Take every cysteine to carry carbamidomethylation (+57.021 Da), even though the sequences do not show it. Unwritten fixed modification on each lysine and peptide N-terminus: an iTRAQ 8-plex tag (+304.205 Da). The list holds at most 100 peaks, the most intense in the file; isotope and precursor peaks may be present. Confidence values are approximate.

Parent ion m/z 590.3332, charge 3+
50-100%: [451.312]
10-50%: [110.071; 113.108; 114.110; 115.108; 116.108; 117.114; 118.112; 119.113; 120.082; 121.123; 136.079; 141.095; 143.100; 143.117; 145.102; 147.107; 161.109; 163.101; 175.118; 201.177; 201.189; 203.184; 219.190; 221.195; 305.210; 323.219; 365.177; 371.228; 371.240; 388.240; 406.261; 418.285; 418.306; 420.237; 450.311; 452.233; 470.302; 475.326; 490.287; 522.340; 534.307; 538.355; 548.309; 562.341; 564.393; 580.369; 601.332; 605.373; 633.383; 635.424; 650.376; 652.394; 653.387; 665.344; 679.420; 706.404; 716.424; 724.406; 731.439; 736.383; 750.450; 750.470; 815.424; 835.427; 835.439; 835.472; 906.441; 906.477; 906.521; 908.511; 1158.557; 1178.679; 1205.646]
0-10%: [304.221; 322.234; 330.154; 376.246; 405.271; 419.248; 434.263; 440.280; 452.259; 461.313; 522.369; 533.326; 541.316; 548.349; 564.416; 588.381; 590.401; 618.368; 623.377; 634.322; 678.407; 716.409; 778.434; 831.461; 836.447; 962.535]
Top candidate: LGSSGEAIADLK, almost certain, 99%
PTMs: only the fixed ones | Chemical formula: C63[13C]14H133N19[15N]2O25 | Calculated mass: 1768.0192 Da | Error: -23.4 ppm | Bonds covered: 10 of 11 | Source protein: histidine--tRNA ligase (Ahy_B06g082561, A0A444YNQ3) | Organism: Arachis hypogaea | Stretches of unproven order: S4-G5
Peak identities: 451.312 = y1, 114.110 = reporter ion, 115.108 = reporter ion, 906.477 = b7, 113.108 = reporter ion, 305.210 = tag ion, 679.420 = y3, 118.112 = reporter ion, 475.326 = b2, 119.113 = reporter ion, 117.114 = reporter ion, 418.306 = b1, 121.123 = reporter ion, 1205.646 = b10, 564.393 = y2, 116.108 = reporter ion, 706.404 = b5, 750.470 = y4, 835.439 = b6, 562.341 = b3, 836.447 = b6 13C, 678.407 = a5

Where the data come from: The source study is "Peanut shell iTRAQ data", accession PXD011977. Sample species: Arachis hypogaea. Experimental condition: run type: fraction series; material: shell; extract: high-pH reversed-phase peptide fraction; itraq channels: mixed treatment conditions. Digested with trypsin. These spectra were measured on TripleTOF 5600.